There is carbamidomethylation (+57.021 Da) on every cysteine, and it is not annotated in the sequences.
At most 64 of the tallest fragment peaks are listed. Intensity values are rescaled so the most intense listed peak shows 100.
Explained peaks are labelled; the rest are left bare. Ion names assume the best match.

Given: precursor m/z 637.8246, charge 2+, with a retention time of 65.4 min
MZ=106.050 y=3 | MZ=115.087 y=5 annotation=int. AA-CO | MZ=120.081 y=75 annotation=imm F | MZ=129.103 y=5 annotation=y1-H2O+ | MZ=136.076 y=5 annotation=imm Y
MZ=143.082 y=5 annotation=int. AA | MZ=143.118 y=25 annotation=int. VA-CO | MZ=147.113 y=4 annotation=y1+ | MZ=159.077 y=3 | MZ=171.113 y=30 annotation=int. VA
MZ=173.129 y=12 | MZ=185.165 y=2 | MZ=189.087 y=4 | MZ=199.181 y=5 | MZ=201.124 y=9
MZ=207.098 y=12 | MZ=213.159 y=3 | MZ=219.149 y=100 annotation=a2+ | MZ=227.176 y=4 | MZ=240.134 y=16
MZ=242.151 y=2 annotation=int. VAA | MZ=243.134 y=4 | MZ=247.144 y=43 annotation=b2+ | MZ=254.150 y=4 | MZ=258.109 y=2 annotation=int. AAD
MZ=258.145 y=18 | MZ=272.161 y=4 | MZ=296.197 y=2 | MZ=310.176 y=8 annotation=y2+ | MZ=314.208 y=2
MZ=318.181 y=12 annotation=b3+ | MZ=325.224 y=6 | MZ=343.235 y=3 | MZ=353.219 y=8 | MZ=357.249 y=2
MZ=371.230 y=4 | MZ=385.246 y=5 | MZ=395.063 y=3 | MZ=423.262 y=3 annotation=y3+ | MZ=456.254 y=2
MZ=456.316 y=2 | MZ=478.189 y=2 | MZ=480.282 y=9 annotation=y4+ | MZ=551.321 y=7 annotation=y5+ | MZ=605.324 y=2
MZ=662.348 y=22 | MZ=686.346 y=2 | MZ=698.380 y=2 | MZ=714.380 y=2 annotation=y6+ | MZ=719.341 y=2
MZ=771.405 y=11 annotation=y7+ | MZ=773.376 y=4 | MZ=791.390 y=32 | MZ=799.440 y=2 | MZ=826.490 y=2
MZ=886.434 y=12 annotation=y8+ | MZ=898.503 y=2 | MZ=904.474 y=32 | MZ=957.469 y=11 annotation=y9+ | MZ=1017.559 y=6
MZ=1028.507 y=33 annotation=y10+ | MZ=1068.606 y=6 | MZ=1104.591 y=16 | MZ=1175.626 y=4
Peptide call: FVAADGYAGLYK (confidence 99%)
Modifications: none
Backbone bonds with an ion: 10 of 11
Protein's organism: Marchantia polymorpha
Measured neutral mass: 1273.635 Da

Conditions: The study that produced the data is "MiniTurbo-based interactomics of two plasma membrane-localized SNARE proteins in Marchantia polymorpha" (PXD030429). Source organism: Marchantia polymorpha. Protease for the digest: trypsin. Run on Q Exactive, fragmented with HCD.